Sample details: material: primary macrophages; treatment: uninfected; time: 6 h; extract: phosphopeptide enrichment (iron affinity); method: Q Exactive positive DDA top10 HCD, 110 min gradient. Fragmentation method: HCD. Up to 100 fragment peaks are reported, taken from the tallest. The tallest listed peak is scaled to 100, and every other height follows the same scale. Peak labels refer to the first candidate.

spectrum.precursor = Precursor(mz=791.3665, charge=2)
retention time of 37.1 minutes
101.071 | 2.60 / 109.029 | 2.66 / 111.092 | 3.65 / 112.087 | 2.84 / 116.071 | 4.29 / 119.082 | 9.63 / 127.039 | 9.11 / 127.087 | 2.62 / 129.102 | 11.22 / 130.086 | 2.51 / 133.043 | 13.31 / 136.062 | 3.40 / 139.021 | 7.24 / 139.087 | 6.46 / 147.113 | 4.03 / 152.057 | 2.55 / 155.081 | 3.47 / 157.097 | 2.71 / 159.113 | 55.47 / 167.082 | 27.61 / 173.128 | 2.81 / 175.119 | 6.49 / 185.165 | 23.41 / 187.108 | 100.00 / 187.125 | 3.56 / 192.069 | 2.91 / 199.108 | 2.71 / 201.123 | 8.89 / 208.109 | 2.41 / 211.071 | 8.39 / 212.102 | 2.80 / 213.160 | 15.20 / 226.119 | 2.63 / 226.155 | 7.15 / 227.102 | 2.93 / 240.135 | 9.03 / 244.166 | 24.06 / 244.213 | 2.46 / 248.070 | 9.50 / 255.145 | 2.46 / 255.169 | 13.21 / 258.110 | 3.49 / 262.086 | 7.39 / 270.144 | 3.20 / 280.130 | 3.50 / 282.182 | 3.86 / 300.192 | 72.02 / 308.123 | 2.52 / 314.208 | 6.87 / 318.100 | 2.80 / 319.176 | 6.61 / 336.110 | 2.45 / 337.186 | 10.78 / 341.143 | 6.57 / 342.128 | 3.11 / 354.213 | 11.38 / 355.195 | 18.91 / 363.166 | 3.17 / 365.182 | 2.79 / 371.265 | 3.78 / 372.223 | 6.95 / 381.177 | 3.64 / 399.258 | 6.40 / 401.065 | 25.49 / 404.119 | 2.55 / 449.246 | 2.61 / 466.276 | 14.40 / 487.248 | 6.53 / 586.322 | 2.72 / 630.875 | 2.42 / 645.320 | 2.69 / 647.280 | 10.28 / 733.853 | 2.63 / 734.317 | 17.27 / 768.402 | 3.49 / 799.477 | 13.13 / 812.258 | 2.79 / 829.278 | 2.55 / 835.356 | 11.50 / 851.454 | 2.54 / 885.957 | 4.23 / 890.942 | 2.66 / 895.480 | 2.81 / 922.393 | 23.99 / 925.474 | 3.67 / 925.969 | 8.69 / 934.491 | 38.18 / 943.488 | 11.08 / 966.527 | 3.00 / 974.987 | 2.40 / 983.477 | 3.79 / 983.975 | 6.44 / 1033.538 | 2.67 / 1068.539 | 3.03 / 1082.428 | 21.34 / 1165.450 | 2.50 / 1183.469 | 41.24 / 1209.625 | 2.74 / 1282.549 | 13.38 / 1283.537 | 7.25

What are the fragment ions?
{"y1 +K": 147.113, "y2 +P": 244.166, "y3 +Q": 372.223, "y4 +D": 487.248, "y5 +C(+57.02)": 647.280, "y6 +S": 734.317, "y7 +T": 835.356, "y8 +S": 922.393, "y9 +C(+57.02)": 1082.428, "y10 +T": 1183.469, "y11 +V": 1282.549, "b2 +SV": 187.108, "b3 +L": 300.192, "b4 +V": 399.258, "y1-H2O": 129.102, "y1-NH3": 130.086, "y2-H2O": 226.155, "y3-H2O": 354.213, "y3-NH3": 355.195, "y10-H2O": 1165.450, "b3-H2O": 282.182, "a2": 159.113, "a4": 371.265, "internal VT-CO": 173.128, "internal VL-CO": 185.165, "internal VT": 201.123, "internal VL": 213.160, "internal QP": 226.119, "internal C(+57.02)S": 248.070, "internal TC(+57.02)": 262.086, "internal LVT": 314.208, "internal DQP": 341.143, "imm(Q)": 101.071, "imm(C(cam))": 133.043}

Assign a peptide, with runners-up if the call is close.
SVLVTC(+57.02)STSC(+57.02)DQPK
ID confidence: 99%
Alternative assignments: nothing close

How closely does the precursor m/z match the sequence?
That is an error of +0.6 ppm, since the calculated m/z is 791.3660.

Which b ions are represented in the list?
b2, b3 and b4.

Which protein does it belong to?
Intercellular adhesion molecule 1 (ICAM1, P05362), residues 43 to 56.